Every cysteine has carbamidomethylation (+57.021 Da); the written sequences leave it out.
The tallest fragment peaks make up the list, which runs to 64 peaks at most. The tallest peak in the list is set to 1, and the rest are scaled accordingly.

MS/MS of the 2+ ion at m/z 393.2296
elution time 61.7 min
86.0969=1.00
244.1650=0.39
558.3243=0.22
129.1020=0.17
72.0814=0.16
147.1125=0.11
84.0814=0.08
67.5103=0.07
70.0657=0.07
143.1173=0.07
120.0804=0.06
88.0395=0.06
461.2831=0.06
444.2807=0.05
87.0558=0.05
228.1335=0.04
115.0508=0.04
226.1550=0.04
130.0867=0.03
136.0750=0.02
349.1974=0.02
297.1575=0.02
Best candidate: GGINSLPK
Chance of being right: 0.50
Not ruled out: GGLNSLPK (0.50)
Measured neutral mass: 784.445 Da
Explained peaks (first sequence):
- y1, 147.1125
- y2, 244.1650
- y4, 444.2807
- y5, 558.3243
- b2, 115.0508
- b3, 228.1335
- y1-H2O, 129.1020
- y1-NH3, 130.0867
- y2-H2O, 226.1550
- a2, 87.0558
- imm(P), 70.0657
- imm(K-NH3), 84.0814
- imm(L/I), 86.0969

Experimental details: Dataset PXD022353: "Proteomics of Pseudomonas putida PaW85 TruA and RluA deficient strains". Organism: Pseudomonas putida KT2440. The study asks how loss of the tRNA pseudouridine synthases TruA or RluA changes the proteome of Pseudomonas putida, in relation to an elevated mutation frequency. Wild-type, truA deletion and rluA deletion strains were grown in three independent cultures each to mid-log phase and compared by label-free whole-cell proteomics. Recorded for this sample: strain: PaW85 (KT2440 isogenic); material: whole cells; genotype: rluA deletion; medium: M9 glucose + casamino acids; time: mid-log phase. Peptides were produced with trypsin as the protease. The mass spectrometer used for acquisition was LTQ Orbitrap XL.